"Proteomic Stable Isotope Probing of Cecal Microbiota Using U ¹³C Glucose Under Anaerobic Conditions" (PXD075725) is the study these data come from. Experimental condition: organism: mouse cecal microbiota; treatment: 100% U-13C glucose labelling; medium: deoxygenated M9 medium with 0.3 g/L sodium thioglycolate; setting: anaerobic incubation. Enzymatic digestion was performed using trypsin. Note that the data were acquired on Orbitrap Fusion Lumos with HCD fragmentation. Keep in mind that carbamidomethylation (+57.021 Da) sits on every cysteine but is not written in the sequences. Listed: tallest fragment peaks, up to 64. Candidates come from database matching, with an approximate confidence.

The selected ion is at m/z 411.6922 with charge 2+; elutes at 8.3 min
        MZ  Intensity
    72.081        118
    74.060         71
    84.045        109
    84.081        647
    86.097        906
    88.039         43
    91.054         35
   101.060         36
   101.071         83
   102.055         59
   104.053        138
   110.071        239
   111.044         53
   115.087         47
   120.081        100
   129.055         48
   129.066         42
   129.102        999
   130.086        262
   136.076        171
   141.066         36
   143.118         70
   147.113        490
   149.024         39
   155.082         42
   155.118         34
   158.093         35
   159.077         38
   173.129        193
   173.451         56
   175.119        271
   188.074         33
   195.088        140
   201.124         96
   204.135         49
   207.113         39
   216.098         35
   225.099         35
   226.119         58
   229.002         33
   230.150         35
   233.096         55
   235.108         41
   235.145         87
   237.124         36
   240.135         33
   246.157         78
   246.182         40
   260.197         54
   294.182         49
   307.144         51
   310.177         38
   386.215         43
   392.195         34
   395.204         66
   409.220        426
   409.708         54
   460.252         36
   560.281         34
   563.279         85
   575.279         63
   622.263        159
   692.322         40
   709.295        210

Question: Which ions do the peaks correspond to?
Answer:
- y1, 147.113
- y2, 307.144
- y6, 622.263
- y7, 709.295
- b2, 201.124
- y1-H2O, 129.102
- y1-NH3, 130.086
- b3-H2O, 240.135
- a2, 173.129
- a3, 230.150
- Imm-K-NH3, 84.081
- Imm-L/I, 86.097

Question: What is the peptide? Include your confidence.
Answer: ISGGSNCK
Confidence: 95%

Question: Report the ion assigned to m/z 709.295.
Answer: The peak at m/z 709.295 is the ion y7, which here means the last 7 residues (SGGSNCK), charge 1+.

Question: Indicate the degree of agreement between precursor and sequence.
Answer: Since the calculated m/z is 411.6924, the error works out to -0.4 ppm.